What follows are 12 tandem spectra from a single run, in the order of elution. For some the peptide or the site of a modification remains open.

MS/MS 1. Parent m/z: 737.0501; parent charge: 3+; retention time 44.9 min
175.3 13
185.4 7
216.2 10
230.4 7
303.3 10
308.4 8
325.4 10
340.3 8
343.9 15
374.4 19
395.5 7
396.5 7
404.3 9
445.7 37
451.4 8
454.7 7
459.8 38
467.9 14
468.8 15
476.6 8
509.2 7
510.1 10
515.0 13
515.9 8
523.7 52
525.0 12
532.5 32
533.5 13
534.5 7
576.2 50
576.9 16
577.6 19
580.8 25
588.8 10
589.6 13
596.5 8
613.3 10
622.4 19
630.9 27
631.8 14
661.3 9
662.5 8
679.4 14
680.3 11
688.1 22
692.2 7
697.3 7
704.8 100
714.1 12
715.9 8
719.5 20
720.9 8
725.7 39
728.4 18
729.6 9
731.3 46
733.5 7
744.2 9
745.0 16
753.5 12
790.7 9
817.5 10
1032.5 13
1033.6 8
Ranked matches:
  QTIAHQQQQLTNLQMAAQR at M+1 - 85%
Bonds covered: 12 of 18
Peaks accounted for: 704.8 y6; 523.7 b9-H2O^2; 576.2 y5; 445.7 y4; 532.5 b9^2; 374.4 y3; 679.4 b6; 175.3 y1; 1032.5 y9; 303.3 y2; 817.5 y7; 325.4 b3-H2O; 744.2 b13-H2O^2; 404.3 b7^2; 662.5 b6-NH3; 340.3 b6^2; 1033.6 y9 13C; 396.5 b4-H2O; 230.4 b2

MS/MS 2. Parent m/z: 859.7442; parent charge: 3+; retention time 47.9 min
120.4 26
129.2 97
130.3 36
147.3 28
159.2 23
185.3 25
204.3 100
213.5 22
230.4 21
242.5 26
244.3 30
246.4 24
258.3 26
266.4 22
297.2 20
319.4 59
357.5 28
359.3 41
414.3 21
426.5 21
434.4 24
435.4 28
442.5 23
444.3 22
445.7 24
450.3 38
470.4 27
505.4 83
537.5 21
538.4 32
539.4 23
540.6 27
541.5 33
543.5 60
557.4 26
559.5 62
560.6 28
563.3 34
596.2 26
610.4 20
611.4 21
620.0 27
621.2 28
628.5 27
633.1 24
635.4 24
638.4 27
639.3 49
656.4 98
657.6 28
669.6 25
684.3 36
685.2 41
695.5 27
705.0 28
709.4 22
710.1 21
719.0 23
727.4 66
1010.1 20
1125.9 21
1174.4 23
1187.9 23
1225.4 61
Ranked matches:
  KTETVC[Carbamidomethyl]TFQDGALVQHQQWDGK at M+1 - 55%
  KTETVC[Carbamidomethyl]TFQDGALVQHQ[Deamidated]QWDGK - 15%
  KTETVC[Carbamidomethyl]TFQDGALVQ[Deamidated]HQQWDGK - 5%
  KTETVC[Carbamidomethyl]TFQ[Deamidated]DGALVQHQQWDGK - 5%
Peaks accounted for (first sequence): 204.3 y2; 129.2 y1-H2O; 505.4 y4; 559.5 b5; 319.4 y3; 359.3 b3; 684.3 y12^2; 563.3 y9^2; 541.5 b5-H2O; 147.3 y1; 560.6 b5 13C; 620.0 y10^2; 120.4 F immonium; 159.2 W immonium; 1174.4 y20^2; 230.4 b2; 537.5 y14^3

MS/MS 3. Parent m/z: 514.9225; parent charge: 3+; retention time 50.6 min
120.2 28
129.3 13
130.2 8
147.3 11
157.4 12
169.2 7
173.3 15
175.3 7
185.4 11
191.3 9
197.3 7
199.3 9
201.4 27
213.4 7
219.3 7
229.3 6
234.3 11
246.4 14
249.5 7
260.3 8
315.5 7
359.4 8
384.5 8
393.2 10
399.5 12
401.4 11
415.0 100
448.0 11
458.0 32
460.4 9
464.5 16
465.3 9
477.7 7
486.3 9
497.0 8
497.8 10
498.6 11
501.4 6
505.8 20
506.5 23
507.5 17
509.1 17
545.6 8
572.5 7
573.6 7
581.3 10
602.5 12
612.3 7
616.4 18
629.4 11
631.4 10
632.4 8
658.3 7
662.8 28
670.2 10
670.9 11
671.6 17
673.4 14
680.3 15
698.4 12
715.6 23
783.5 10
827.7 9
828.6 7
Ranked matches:
  LAQSN[Deamidated]GWGVMVSHR - 85%
  LAQ[Deamidated]SNGWGVMVSHR - 10%
Same sequence; the site is what is uncertain.
Bonds covered: 5 of 13
Peaks accounted for (first sequence): 458.0 b9^2; 715.6 y13^2; 509.1 parent-H2O^3; 629.4 y5; 393.2 y7^2; 486.3 y8^2; 175.3 y1; 612.3 y5-NH3

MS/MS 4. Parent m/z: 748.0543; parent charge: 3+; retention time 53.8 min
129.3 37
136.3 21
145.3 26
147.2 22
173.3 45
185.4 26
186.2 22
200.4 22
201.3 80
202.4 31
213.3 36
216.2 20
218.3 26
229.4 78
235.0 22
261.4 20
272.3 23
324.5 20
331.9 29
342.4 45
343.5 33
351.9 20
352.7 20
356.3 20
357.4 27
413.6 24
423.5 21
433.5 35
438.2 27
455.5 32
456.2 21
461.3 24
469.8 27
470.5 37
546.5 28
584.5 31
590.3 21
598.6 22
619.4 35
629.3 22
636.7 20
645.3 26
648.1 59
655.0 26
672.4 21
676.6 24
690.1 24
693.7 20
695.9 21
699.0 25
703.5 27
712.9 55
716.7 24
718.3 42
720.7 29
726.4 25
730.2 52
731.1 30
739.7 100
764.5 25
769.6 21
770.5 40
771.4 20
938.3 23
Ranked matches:
  EVIVYVDDNQKPPVGEGLNR at M+1 - 35%
  EVIVYVDDN[Deamidated]QKPPVGEGLNR - 30%
  EVIVYVDDNQ[Deamidated]KPPVGEGLNR - 25%
Peaks accounted for (first sequence): 201.3 a2; 342.4 b3; 703.5 b6; 645.3 y6; 145.3 y2^2; 655.0 y12^2; 726.4 y7-H2O; 136.3 Y immonium

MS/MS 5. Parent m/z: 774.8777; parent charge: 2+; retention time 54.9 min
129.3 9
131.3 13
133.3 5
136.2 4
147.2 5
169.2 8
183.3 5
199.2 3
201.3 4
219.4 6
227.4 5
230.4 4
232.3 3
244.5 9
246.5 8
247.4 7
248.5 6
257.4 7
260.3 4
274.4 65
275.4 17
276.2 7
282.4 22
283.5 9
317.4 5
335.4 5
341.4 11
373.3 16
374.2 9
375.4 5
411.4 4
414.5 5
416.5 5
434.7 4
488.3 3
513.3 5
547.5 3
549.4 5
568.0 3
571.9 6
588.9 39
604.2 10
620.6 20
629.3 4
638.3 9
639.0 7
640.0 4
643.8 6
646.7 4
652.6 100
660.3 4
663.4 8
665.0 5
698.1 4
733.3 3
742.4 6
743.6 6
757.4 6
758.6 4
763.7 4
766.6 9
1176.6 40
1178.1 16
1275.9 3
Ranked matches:
  LC[Carbamidomethyl]VPAMN[Deamidated]VNDSVTK - 75%
  LC[Carbamidomethyl]VPAMNVN[Deamidated]DSVTK - 10%
Same sequence; the site is what is uncertain.
Peaks accounted for (first sequence): 274.4 b2; 1176.6 y11; 588.9 y11^2; 373.3 b3; 638.3 y12^2; 663.4 y6; 147.2 y1; 549.4 y5; 513.3 a5

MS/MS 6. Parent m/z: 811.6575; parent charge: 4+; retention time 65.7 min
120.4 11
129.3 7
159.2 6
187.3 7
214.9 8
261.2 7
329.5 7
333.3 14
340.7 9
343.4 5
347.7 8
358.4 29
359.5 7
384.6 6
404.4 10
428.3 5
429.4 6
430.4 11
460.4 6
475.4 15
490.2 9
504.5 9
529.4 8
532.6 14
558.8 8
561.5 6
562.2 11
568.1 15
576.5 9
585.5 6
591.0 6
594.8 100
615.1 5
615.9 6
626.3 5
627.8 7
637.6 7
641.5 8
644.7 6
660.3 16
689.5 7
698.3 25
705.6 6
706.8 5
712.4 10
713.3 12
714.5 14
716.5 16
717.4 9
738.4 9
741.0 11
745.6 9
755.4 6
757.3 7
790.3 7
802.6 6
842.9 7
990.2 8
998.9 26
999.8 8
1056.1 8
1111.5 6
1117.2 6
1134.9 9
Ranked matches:
  FGQAATMEGIGAIGGTPPAFNRPAPGAEFAPNK at M+1 - 55%
  FGQAATMEGIGAIGGTPPAFN[Deamidated]RPAPGAEFAPNK - 30%
A deamidated peptide is hard to tell from a heavier isotope of the unmodified one.
Peaks accounted for (first sequence): 594.8 y17^3; 358.4 y3; 998.9 y20^2; 475.4 b5; 568.1 b12^2; 532.6 b11^2; 333.3 b3; 562.2 y16^3; 404.4 b4; 576.5 y5 or b6; 261.2 y2; 187.3 b2-H2O; 129.3 y1-H2O; 689.5 b7-H2O; 359.5 y3 13C; 842.9 y16^2; 705.6 y6; 429.4 y4

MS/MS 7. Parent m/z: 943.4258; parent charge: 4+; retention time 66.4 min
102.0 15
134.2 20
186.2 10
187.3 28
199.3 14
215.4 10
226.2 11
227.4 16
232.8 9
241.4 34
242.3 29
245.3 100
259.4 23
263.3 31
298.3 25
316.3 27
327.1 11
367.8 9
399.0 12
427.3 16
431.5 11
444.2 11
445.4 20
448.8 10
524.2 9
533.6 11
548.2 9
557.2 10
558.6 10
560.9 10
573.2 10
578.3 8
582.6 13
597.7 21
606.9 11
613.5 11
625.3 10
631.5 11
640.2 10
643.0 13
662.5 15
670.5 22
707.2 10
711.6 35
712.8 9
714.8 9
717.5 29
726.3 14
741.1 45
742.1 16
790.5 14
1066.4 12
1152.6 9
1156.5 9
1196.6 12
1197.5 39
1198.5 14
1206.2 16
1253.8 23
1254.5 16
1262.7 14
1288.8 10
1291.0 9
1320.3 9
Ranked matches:
  AAC[Carbamidomethyl]EQLHQQQQQQQEETTAATLLLQGEEEGEED at M+1 - 45%
  AAC[Carbamidomethyl]EQLHQQQQ[Deamidated]QQQEETTAATLLLQGEEEGEED - 15%
  AAC[Carbamidomethyl]EQLHQQQQQ[Deamidated]QQEETTAATLLLQGEEEGEED - 5%
  AAC[Carbamidomethyl]EQLHQQQ[Deamidated]QQQQEETTAATLLLQGEEEGEED - 5%
Peaks accounted for (first sequence): 263.3 y2; 597.7 b10^2; 134.2 y1; 1066.4 b9; 1196.6 b21-H2O^2; 707.2 y6; 578.3 y5

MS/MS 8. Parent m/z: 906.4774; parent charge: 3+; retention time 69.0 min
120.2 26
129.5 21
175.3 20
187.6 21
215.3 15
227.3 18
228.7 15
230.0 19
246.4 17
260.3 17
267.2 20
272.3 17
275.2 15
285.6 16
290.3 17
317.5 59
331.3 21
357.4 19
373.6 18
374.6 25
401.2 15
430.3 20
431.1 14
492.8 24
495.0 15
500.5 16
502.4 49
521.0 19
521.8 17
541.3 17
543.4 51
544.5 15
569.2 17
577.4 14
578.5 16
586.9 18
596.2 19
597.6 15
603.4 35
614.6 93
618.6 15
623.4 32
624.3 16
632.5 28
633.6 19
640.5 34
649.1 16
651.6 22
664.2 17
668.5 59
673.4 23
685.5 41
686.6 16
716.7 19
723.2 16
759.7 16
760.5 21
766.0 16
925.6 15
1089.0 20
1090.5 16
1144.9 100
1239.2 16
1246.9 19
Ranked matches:
  KLASLTPGFSGADVANVC[Carbamidomethyl]NEAALIAAR at M+1 - 70%
  KLASLTPGFSGADVAN[Deamidated]VC[Carbamidomethyl]NEAALIAAR - 5%
A deamidated peptide is hard to tell from a heavier isotope of the unmodified one.
Peaks accounted for (first sequence): 614.6 y6 or b6; 668.5 y7-NH3; 317.5 y3; 543.4 y5; 685.5 y7; 623.4 b13^2; 120.2 F immonium; 673.4 b14^2; 651.6 y12^2; 175.3 y1; 430.3 y4; 246.4 y2; 272.3 y5^2; 664.2 b14-H2O^2; 686.6 y7 13C; 597.6 b6-NH3 or y6-NH3; 544.5 y5 13C

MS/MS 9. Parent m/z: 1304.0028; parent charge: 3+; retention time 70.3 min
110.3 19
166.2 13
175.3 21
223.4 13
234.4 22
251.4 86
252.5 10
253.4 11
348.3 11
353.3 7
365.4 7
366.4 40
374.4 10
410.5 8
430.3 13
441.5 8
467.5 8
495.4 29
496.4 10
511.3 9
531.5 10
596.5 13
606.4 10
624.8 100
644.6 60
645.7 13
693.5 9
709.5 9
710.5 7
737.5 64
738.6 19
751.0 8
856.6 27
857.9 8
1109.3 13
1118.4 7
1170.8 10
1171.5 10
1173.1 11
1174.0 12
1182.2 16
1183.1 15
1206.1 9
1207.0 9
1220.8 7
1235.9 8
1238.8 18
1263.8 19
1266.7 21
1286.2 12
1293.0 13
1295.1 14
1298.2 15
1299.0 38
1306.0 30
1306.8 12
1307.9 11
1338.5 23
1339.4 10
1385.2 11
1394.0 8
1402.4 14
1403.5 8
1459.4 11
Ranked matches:
  LHDEEIQELQAQIQEQ[Deamidated]HVQIDVDVSKPDLTAALR - 35%
  LHDEEIQELQAQIQEQHVQ[Deamidated]IDVDVSKPDLTAALR - 30%
  LHDEEIQELQAQIQ[Deamidated]EQHVQIDVDVSKPDLTAALR - 25%
Same sequence; the site is what is uncertain.
Peaks accounted for (first sequence): 251.4 b2; 737.5 b6; 644.6 y6; 366.4 b3; 495.4 b4; 856.6 y8; 1338.5 y24^2; 175.3 y1; 1266.7 y33^3; 110.3 H immonium; 738.6 b6 13C; 1263.8 b21^2; 1238.8 y22^2; 1182.2 y21^2; 1298.2 parent-H2O^3; 1402.4 y25^2; 430.3 y4; 645.7 y6 13C; 1109.3 y20-H2O^2; 223.4 a2; 348.3 b3-H2O; 531.5 y5; 1170.8 y11; 606.4 b5-H2O; 496.4 b4 13C; 1206.1 b20^2; 1235.9 b10; 467.5 a4; 1220.8 y32^3; 1118.4 y20^2

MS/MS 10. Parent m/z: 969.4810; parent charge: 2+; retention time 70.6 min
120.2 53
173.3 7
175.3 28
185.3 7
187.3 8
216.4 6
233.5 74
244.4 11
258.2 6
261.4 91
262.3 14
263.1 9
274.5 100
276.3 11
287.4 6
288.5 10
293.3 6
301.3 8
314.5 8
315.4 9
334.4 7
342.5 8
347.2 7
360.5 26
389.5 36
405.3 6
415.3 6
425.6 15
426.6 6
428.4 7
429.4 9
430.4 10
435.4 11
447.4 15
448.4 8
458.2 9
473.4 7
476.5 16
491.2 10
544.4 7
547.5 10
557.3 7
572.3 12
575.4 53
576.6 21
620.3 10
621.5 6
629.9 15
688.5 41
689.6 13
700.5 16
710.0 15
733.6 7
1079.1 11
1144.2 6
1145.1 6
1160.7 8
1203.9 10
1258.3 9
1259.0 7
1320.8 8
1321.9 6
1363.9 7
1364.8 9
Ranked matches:
  LFVSGAC[Carbamidomethyl]DASAK[Carbamyl]LWDVR - 90%
Bonds covered: 8 of 16; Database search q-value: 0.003
Peaks accounted for: 274.5 y2; 261.4 b2; 233.5 a2; 120.2 F immonium; 575.4 y4 or b6; 688.5 y5; 389.5 y3; 175.3 y1; 360.5 b3; 476.5 a5; 447.4 b4; 689.6 y5 13C; 547.5 a6; 1203.9 y10; 429.4 b4-H2O; 342.5 b3-H2O

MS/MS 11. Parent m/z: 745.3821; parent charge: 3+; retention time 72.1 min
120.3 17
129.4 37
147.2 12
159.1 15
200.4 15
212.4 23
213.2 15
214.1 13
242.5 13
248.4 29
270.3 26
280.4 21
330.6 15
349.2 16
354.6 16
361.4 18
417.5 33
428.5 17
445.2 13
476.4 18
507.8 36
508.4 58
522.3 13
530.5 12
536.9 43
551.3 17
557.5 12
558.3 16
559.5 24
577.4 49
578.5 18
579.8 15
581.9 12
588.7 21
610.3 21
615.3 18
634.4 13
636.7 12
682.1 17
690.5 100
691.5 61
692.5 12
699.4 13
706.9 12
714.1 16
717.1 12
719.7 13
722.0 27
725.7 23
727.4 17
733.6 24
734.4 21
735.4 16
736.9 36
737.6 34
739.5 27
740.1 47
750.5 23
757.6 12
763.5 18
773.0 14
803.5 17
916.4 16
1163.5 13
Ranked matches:
  KIWC[Carbamidomethyl]FGPDGTGPNILTDITK at M+1 - 55%
  KIWC[Carbamidomethyl]FGPDGTGPN[Deamidated]ILTDITK - 30%
A deamidated peptide is hard to tell from a heavier isotope of the unmodified one.
Peaks accounted for (first sequence): 690.5 y6; 577.4 y5; 129.4 y1-H2O; 248.4 y2; 739.5 parent-H2O^3; 559.5 y5-H2O; 610.3 b11^2; 578.5 y5 13C; 615.3 y12^2; 476.4 y4; 361.4 y3; 428.5 b3; 803.5 y7; 120.3 F immonium; 159.1 W immonium; 242.5 b2; 147.2 y1; 581.9 b10^2

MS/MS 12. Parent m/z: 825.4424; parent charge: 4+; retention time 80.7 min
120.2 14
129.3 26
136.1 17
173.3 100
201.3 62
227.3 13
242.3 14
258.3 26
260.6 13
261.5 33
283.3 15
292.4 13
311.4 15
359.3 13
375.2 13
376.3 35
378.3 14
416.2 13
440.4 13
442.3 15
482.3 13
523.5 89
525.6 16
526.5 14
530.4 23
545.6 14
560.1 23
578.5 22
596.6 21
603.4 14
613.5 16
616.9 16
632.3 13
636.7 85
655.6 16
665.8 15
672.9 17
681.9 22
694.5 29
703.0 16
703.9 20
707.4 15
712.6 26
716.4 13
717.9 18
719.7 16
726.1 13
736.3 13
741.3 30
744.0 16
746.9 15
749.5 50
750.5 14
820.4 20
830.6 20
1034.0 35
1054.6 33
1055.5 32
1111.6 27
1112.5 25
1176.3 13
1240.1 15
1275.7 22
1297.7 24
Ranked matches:
  SIVDYKPSLDLLEQQHQLIQEALIFDNK at M+1 - 85%
Bonds covered: 11 of 27
Peaks accounted for: 173.3 a2; 523.5 y4; 636.7 y5; 201.3 b2; 749.5 y6; 376.3 y3; 261.5 y2; 1054.6 b18^2; 1111.6 b19^2; 129.3 y1-H2O; 560.1 b10^2; 1275.7 b22^2; 578.5 b5; 136.1 Y immonium; 1240.1 b21^2; 120.2 F immonium; 750.5 y6 13C; 359.3 y3-NH3

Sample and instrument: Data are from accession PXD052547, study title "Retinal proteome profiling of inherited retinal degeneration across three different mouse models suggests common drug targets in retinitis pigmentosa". Sample organism: Mus musculus. Conditions of this sample: material: retina; genotype: RhoP23H/WT heterozygous; health: retinitis pigmentosa model (autosomal dominant). Peptides were generated by digestion with trypsin. Acquired on Orbitrap Fusion Lumos with HCD. Expect fragment mass errors of up to 0.5 m/z.